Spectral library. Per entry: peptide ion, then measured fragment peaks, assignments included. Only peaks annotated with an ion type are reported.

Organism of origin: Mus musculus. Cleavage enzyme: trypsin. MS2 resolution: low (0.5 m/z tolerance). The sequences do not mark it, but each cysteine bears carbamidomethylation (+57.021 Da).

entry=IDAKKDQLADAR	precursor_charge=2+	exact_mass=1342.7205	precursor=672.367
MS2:
(175.1,35.5) [y1] (229.2,20.2) [b2] (246.2,100.0) [y2]
(458.8,22.4) [y8(2+)] (522.8,18.3) [y9(2+)] (545.3,15.5) [y5]
(558.3,30.8) [y10(2+)] (663.5,18.8) [prec-H2O(2+)] (788.5,63.7) [y7]
(789.4,24.1) [y7 isotope] (916.5,86.3) [y8] (917.6,24.6) [y8 isotope]
(1098.7,16.9) [b10]
P(correct): 99%

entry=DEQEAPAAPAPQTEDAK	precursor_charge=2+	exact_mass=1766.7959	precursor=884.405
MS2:
(245.0,32.2) [b2] (355.2,19.1) [b3-H2O] (373.2,23.0) [b3]
(502.2,22.7) [b4] (563.2,16.3) [y5] (573.3,15.9) [b5]
(691.5,23.9) [y6] (788.5,100.0) [y7] (789.4,19.9) [y7 isotope]
(956.5,88.4) [y9] (957.4,21.8) [y9 isotope] (1027.5,24.9) [y10]
(1028.5,17.7) [y10 isotope] (1195.7,87.8) [y12] (1196.7,22.0) [y12 isotope]
P(correct): 99%

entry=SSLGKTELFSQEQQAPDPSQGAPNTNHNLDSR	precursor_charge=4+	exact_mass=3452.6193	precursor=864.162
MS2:
(262.2,52.2) [y2] (345.2,11.0) [b4] (584.4,20.2) [y10(2+)]
(604.4,13.1) [y5] (648.3,12.5) [y12(2+)] (703.5,22.8) [b7]
(704.5,12.2) [b7 isotope] (712.5,12.0) [y13(2+)] (741.4,14.1) [y6]
(755.9,13.9) [y14(2+)] (782.7,18.6) [b14(2+)] (804.6,100.0) [y15(2+)]
(816.5,22.9) [b8] (855.5,17.1) [y7] (910.6,47.1) [y17(2+)]
(963.6,16.4) [b9] (964.5,11.9) [b9 isotope] (1167.6,73.0) [y10]
(1168.6,50.7) [y10 isotope] (1295.6,23.2) [y12] (1296.6,13.7) [y12 isotope]
P(correct): 99%

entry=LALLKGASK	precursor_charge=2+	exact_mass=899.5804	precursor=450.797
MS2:
(129.1,84.8) [y1-H2O] (147.1,37.4) [y1] (157.2,100.0) [a2]
(185.1,91.8) [b2] (234.2,22.8) [y2] (298.2,30.0) [b3]
(302.4,14.8) [y6(2+)] (344.2,19.3) [y4-H2O] (358.9,48.7) [y7(2+)]
(362.2,81.9) [y4] (394.4,78.8) [y8(2+)] (472.3,18.9) [y5-H2O]
(490.4,97.1) [y5] (491.3,20.5) [y5 isotope] (603.4,96.8) [y6]
(604.4,25.7) [y6 isotope] (716.5,94.4) [y7] (717.5,28.3) [y7 isotope]
(787.6,65.7) [y8] (788.6,26.2) [y8 isotope]
P(correct): 99%